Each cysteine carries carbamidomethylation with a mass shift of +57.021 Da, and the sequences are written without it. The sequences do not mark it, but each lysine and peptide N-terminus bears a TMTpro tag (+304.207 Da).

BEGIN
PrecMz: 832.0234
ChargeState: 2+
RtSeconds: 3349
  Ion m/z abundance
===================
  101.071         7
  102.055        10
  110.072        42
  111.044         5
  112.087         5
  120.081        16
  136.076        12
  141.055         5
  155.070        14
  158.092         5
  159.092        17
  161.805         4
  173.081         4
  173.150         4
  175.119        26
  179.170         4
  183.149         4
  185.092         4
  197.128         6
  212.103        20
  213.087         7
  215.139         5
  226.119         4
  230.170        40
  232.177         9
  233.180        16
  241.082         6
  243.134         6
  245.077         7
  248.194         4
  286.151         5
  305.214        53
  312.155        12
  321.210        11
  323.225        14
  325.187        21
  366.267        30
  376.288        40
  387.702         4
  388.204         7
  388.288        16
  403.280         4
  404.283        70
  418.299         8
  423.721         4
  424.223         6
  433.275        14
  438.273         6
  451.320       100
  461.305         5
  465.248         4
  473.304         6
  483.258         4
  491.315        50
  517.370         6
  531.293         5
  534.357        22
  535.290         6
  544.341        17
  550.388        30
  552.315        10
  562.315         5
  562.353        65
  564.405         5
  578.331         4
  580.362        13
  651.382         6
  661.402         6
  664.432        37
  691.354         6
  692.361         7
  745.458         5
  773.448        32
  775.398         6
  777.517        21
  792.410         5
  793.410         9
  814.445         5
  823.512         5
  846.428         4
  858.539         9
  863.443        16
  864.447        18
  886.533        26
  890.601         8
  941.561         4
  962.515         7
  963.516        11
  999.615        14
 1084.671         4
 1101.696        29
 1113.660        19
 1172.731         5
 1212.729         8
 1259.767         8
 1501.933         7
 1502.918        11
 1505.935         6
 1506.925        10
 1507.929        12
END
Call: VSAPNLLNVK
Estimated confidence: 99%
Elemental formula: C63[13C]14H133N15[15N]4O20
Explained intensity: 54%
Bond coverage: 8 of 9
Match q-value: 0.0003
Protein match: Ribosome quality control complex subunit NEMF (NEMF, O60524)
Residues: 1065-1074
Species: Homo sapiens
Order taken from the database: P4-N5
Peak annotations:
- 451.32: y1
- 404.28: b1
- 562.35: b3
- 305.21: intact tag
- 491.32: b2
- 376.29: a1
- 664.43: y3
- 773.45: b5
- 550.39: y2
- 1101.70: y7
- 886.53: b6
- 534.36: a3
- 325.19: internal-PNL
- 777.52: y4
- 212.10: internal-PN
- 1113.66: b8
- 544.34: b3-18
- 999.62: b7
- 552.32: internal-PNLLN
- 858.54: a6
- 890.60: y5
- 1259.77: y9
- 1212.73: b9
- 438.27: internal-PNLL
- 473.30: b2-18
- 651.38: internal-PNLLNV
- 1172.73: y8
- 745.46: a5
- 823.51: prec-17^2
- 1084.67: y7-17

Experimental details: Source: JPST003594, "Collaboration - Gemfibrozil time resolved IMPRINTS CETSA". organism=Homo sapiens. Sample details: strain: PC3; fraction: 18. Protein cleavage by trypsin. The measurements used Q Exactive as the mass spectrometer and HCD for fragmentation.